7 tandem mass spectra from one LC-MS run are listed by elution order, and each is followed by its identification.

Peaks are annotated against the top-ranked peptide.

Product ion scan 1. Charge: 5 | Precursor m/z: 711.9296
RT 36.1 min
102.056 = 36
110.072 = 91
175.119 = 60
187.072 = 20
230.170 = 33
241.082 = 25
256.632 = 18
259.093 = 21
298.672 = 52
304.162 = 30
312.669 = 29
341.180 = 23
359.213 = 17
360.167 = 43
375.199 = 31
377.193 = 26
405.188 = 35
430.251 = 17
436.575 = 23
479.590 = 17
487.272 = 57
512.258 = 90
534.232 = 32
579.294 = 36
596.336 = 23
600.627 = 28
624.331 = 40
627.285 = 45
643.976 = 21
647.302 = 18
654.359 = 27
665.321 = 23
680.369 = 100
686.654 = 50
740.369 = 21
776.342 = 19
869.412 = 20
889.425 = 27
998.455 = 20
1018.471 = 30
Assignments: 175.119: y(1); 304.162: y(2); 375.199: y(3); 512.258: y(4); 256.632: y(4)(2+); 627.285: y(5); 740.369: y(6); 869.412: y(7); 998.455: y(8); 359.213: b(1); 430.251: b(2); 487.272: b(3); 624.331: b(4); 312.669: b(4)(2+); 341.180: b(5)(2+); 654.359: b(9)(2+); 436.575: b(9)(3+); 479.590: b(10)(3+); 600.627: b(13)(3+); 686.654: b(15)(3+); 596.336: a(4); 187.072: internal EG; 241.082: internal EE-18; 259.093: internal EE; 102.056: imm E; 110.072: imm H; 230.170: whole tag
Rank 1: [TMT6plex]-EAGHGPGK[TMT6plex]DEM[Oxidation]TDEELAEGEEEIDHAER via the M+1 peak - 85% / [TMT6plex]-EAGHGP[Oxidation]GK[TMT6plex]DEMTDEELAEGEEEIDHAER via the M+1 peak - 10%
Too few site-determining ions to place the modification firmly.
Molecular formula: C140[13C]8H230N38[15N]2O59S
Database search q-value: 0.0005
Protein's organism: Mus musculus
Precursor neutral mass: 3554.612 Da (M+1 peak)

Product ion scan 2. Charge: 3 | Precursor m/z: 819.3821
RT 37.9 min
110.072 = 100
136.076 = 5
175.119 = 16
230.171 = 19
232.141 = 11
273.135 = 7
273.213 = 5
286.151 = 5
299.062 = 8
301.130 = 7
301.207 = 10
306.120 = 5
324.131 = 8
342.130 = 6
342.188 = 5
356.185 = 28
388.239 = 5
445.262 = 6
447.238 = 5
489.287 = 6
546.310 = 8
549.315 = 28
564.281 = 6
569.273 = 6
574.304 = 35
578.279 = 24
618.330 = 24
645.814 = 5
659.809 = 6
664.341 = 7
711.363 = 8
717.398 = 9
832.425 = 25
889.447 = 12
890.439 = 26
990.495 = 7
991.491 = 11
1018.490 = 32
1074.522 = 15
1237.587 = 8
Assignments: 175.119: y(1); 549.315: y(4); 664.341: y(5); 890.439: y(7); 991.491: y(8); 301.207: b(1); 388.239: b(2); 489.287: b(3); 618.330: b(4); 717.398: b(5); 832.425: b(6); 889.447: b(7); 1018.490: b(8); 578.279: b(9)(2+); 659.809: b(10)(2+); 286.151: y(2)-17; 1074.522: y(9)-64; 1237.587: y(10)-64; 569.273: b(9)-18(2+); 273.213: a(1); 990.495: a(8); 273.135: internal HY-28; 301.130: internal HY; 306.120: internal GEH-18; 324.131: internal GEH; 342.130: internal PED; 110.072: imm H; 136.076: imm Y; 230.171: whole tag
Rank 1: [TMT6plex]-ASTEVDGEHYM[Oxidation]TPEDFVQR - 99%
Molecular formula: C102[13C]4H159N26[15N]O38S
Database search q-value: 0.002
Protein's organism: Mus musculus
Precursor neutral mass: 2455.124 Da

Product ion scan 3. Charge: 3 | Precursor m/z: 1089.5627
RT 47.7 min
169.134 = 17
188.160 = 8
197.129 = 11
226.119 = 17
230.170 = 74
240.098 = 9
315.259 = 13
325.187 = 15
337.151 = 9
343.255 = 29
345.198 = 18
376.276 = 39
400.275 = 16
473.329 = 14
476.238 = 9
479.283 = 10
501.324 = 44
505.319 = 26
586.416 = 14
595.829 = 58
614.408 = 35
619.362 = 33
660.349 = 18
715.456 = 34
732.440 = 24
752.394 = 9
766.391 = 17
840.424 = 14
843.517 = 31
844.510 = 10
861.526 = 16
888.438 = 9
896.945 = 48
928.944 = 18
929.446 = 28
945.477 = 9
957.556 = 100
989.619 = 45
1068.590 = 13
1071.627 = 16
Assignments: 376.276: y(1); 505.319: y(2); 619.362: y(3); 732.440: y(4); 957.556: y(6); 479.283: y(6)(2+); 345.198: b(1); 476.238: b(2); 595.829: b(6)(2+); 660.349: b(7)(2+); 928.944: b(11)(2+); 1068.590: y(7)-17; 325.187: internal PVQ; 230.170: whole tag; 929.446: b(11)(2+) 13C
Rank 1: [TMT6plex]-DMEK[TMT6plex]LDEM[Oxidation]EFNPVQQPQLNEK[TMT6plex] via the M+1 peak - 95%
Molecular formula: C133[13C]12H232N31[15N]3O46S2
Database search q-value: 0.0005
Protein's organism: Mus musculus
Precursor neutral mass: 3265.666 Da (M+1 peak)

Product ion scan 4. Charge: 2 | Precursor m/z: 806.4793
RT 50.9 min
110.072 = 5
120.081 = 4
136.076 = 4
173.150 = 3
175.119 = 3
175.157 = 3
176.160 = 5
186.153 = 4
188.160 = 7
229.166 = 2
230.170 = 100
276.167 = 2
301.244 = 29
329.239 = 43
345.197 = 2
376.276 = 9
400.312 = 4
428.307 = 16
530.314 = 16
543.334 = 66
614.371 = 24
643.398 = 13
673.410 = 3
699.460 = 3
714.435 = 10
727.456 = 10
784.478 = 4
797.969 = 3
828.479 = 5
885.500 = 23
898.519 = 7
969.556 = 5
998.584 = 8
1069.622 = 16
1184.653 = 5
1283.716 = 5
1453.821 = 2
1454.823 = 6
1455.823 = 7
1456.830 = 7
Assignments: 376.276: y(1); 530.314: y(3); 643.398: y(4); 714.435: y(5); 828.479: y(6); 885.500: y(7); 998.584: y(8); 1069.622: y(9); 1184.653: y(10); 1283.716: y(11); 329.239: b(1); 428.307: b(2); 543.334: b(3); 614.371: b(4); 727.456: b(5); 784.478: b(6); 898.519: b(7); 969.556: b(8); 301.244: a(1); 400.312: a(2); 699.460: a(5); 797.969: p-17(2+); 230.170: whole tag
Rank 1: [TMT6plex]-VVDALGNAID[Dehydrated]GK[TMT6plex] - 90%
Molecular formula: C66[13C]8H124N16[15N]2O21
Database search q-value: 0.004
Protein's organism: Mus musculus
Precursor neutral mass: 1610.944 Da

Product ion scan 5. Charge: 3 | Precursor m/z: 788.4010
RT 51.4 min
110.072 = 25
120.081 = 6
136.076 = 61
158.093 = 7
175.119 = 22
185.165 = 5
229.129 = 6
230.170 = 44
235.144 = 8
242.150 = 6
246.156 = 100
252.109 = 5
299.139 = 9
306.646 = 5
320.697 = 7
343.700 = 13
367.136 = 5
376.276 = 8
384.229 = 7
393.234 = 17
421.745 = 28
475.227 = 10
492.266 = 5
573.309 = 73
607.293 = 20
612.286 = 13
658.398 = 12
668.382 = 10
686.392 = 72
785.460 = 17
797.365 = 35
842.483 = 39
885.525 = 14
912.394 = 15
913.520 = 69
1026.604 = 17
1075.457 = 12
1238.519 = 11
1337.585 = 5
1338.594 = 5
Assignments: 175.119: y(1); 246.156: y(2); 475.227: y(4); 612.286: y(5); 306.646: y(5)(2+); 797.365: y(7); 912.394: y(8); 1075.457: y(9); 1238.519: y(10); 1337.585: y(11); 573.309: b(2); 686.392: b(3); 343.700: b(3)(2+); 785.460: b(4); 393.234: b(4)(2+); 842.483: b(5); 421.745: b(5)(2+); 913.520: b(6); 1026.604: b(7); 158.093: y(1)-17; 229.129: y(2)-17; 668.382: b(3)-18; 384.229: b(4)-18(2+); 658.398: a(3); 885.525: a(6); 242.150: internal GAI; 252.109: internal HN; 367.136: internal HND; 110.072: imm H; 136.076: imm Y; 230.170: whole tag; 1338.594: y(11) 13C
Rank 1: [TMT6plex]-DK[Succinyl]LVGAIVYYDGQHNDAR - 90%
Molecular formula: C101[13C]4H160N27[15N]O34
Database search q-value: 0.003
Protein's organism: Mus musculus
Precursor neutral mass: 2362.181 Da

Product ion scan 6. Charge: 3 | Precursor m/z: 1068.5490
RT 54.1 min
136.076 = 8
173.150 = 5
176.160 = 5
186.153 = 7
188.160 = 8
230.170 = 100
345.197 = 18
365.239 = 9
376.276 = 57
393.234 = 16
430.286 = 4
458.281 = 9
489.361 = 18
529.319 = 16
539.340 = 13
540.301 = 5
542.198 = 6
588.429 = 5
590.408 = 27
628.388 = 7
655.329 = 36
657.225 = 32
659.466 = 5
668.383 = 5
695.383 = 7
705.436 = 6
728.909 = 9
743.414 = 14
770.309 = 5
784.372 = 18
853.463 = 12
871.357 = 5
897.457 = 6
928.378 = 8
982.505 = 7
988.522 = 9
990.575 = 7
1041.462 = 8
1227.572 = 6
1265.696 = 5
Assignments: 376.276: y(1); 489.361: y(2); 590.408: y(3); 705.436: y(4); 990.575: y(7); 393.234: b(1); 540.301: b(2); 655.329: b(3); 784.372: b(4); 897.457: b(5); 1227.572: b(8); 365.239: a(1); 136.076: imm Y; 230.170: whole tag
Rank 1: [TMT6plex]-YFDEISQDTGK[TMT6plex]YC[Carbamidomethyl]FGVEDTLK[TMT6plex] via the M+1 peak - 99%
Molecular formula: C136[13C]12H223N28[15N]3O45S
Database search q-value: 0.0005
Protein's organism: Mus musculus
Precursor neutral mass: 3202.625 Da (M+1 peak)

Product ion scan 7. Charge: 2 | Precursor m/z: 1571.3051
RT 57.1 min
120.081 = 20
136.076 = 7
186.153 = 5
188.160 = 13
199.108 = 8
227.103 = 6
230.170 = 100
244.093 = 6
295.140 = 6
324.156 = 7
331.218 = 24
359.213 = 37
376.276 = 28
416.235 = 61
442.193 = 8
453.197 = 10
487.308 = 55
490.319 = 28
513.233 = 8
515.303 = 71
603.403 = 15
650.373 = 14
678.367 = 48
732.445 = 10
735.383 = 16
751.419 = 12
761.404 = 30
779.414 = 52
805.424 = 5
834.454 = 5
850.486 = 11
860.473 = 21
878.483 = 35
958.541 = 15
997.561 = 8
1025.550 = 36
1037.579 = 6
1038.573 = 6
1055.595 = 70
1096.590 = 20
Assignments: 376.276: y(1); 490.319: y(2); 603.403: y(3); 732.445: y(4); 958.541: y(6); 1055.595: y(7); 359.213: b(1); 416.235: b(2); 515.303: b(3); 678.367: b(4); 779.414: b(5); 878.483: b(6); 1025.550: b(7); 1096.590: b(8); 1037.579: y(7)-18; 1038.573: y(7)-17; 761.404: b(5)-18; 860.473: b(6)-18; 331.218: a(1); 487.308: a(3); 650.373: a(4); 751.419: a(5); 850.486: a(6); 997.561: a(7); 199.108: internal PT; 227.103: internal PE; 244.093: internal NE; 324.156: internal PPE; 442.193: internal PTNE; 453.197: internal PPEE; 513.233: internal PTNEA; 120.081: imm F; 136.076: imm Y; 230.170: whole tag
Rank 1: [TMT6plex]-EGVYTVFAPTNEAFQAMPPEELNK[TMT6plex] via the M+1 peak - 95%
Molecular formula: C137[13C]8H220N30[15N]2O43S
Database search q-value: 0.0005
Protein's organism: Mus musculus
Precursor neutral mass: 3140.596 Da (M+1 peak)

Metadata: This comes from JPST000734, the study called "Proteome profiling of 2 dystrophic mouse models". The sample was obtained from Mus musculus. Recorded for this sample: strain: C57BL/6 background; material: tibialis anterior muscle; health: mixed: healthy and Duchenne muscular dystrophy models; multiplexed genotypes: wild type, mdx, mdx52 (3 mice each); fraction: IEF fraction 23. Digested with trypsin. Acquisition: HCD on Q Exactive.